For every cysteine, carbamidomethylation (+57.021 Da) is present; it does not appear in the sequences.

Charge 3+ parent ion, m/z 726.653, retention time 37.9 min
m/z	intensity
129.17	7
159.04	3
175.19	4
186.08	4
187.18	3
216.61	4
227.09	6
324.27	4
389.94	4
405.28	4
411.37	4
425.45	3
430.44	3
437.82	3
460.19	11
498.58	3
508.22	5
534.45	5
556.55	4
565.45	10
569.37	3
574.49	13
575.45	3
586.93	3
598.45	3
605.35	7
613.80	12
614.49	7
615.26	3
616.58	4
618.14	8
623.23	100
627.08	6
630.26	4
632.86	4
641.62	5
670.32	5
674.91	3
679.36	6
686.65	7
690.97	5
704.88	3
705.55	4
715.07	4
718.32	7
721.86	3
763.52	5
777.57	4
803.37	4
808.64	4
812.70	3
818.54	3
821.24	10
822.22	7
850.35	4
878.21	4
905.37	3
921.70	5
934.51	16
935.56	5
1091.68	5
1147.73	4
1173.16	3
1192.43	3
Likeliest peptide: MMGRDDDIPPETGGTAETER
Conf.: 99%
Mods: none
Formula: C86H140N26O36S2
Bond coverage: 8 of 19
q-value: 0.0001
Species: Methylorubrum extorquens
Residues the ladder does not order: M1-D7, P10-G13, G14-T15, T18-E19
Ion assignments: {"y1": 175.19, "y3": 405.28, "y4": 534.45, "y5": 605.35, "y7": 763.52, "y11": 1147.73, "y11^2": 574.49, "y12^2": 623.23, "b7": 821.24, "b8": 934.51, "y12-18^2": 613.80, "b7 M+1": 822.22, "b8 M+1": 935.56}

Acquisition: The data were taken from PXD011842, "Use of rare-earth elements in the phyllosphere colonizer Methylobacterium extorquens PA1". The sample material stems from Methylorubrum extorquens PA1. Sample conditions: strain: PA1; material: bacterial cells. The protease here was trypsin. MS/MS on Orbitrap Fusion, fragmentation by HCD. The fragment scans are low resolution (about ±0.5 m/z).